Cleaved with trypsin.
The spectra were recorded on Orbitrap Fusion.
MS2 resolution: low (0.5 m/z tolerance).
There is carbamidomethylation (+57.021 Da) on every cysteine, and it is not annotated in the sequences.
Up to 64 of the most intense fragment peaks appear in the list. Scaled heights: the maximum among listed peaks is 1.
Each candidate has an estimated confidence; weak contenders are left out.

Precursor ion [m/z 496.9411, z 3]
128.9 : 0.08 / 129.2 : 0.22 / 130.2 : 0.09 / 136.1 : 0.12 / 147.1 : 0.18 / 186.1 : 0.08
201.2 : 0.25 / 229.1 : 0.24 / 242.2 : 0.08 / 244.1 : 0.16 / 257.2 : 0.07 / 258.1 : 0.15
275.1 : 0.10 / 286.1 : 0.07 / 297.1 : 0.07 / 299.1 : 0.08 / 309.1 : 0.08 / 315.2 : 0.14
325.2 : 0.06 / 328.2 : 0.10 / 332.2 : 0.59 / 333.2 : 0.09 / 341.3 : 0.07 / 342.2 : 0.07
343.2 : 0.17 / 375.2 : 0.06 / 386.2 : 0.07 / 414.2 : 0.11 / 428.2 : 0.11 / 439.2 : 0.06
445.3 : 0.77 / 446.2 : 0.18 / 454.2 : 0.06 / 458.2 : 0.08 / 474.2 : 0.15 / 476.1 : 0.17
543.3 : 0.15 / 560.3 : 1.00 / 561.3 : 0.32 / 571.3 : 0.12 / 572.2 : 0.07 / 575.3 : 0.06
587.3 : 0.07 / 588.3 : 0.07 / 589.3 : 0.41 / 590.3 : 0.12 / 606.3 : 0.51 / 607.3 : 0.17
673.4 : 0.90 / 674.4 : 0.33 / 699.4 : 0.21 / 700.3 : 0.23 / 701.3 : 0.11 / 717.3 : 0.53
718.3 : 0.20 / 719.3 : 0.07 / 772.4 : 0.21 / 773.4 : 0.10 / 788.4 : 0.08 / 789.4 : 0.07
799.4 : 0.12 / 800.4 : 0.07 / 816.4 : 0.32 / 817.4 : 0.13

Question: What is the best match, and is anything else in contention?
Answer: KLTMDQVIDIGQK, secure, 99%

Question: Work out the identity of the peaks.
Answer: y5 = 560.3, y6 = 673.4, y4 = 445.3, y3 = 332.2, b6 = 717.3, b5 = 589.3, y6 M+1 = 674.4, b7 = 816.4, y5 M+1 = 561.3, y7 = 772.4, b6-H2O = 699.4, b6 M+1 = 718.3, y4 M+1 = 446.2, y1 = 147.1, b3 = 343.2, b4 = 474.2, y5-NH3 = 543.3, y2-NH3 = 258.1, y3-NH3 or a3 = 315.2, b7 M+1 = 817.4, b5-H2O = 571.3, b5 M+1 = 590.3, y4-NH3 = 428.2, y2 = 275.1, y7 M+1 = 773.4, b2 = 242.2, y2-H2O = 257.2, b3-H2O = 325.2